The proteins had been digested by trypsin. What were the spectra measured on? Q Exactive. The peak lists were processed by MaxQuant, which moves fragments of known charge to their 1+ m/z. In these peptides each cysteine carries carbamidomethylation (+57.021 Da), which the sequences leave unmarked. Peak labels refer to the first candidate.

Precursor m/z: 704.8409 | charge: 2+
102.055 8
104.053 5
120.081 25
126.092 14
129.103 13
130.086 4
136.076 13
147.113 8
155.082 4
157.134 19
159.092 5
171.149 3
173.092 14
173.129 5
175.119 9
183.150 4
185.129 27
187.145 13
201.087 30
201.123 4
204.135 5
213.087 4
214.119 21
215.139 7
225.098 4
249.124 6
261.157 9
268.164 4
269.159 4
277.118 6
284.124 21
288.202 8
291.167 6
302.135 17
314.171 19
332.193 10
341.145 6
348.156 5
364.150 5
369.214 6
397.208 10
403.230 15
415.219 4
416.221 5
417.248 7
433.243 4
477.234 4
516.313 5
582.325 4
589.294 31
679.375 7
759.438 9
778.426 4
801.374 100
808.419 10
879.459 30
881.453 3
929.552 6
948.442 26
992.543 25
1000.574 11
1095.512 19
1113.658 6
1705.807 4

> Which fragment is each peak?
175.119 y1
288.202 y2
417.248 y3
589.294 y5
801.374 y7
948.442 y8
1095.512 y9
185.129 b2
314.171 b3
157.134 a2
348.156 internal AEF
102.055 immonium E
120.081 immonium F

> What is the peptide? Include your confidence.
LAEFFPDGDELR
Match probability: 0.99
Runners-up: none found

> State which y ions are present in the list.
y1, y2, y3, y5, y7, y8 and y9.

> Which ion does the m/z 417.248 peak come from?
m/z 417.248 = y3; the last 3 residues (ELR), charge 1+.